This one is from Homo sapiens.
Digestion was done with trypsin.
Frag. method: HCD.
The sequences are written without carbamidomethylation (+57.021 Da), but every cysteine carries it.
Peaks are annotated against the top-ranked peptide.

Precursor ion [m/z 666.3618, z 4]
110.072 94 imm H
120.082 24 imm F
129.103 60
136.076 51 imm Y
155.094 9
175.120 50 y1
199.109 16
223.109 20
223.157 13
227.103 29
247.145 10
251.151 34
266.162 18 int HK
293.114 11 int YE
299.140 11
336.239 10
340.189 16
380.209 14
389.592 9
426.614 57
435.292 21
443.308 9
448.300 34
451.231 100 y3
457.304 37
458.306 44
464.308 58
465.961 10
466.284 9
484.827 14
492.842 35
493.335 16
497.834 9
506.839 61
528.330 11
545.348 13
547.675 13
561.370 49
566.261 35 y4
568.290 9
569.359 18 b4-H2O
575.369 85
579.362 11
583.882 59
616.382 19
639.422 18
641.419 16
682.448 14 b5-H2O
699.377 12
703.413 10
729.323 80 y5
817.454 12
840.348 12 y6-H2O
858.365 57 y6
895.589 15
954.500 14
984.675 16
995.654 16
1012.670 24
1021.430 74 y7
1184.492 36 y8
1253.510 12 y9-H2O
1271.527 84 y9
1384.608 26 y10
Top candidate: (ac)-KRLFLLTVHKLSYYEYDFER, probability 85%
Mods: acetylation on the N-terminus; Backbone bonds with an ion: 9 of 19; From protein: Tyrosine-protein kinase BTK (BTK, Q06187); Position in protein: 27-46; Taxon: Homo sapiens; Neutral mass: 2661.418 Da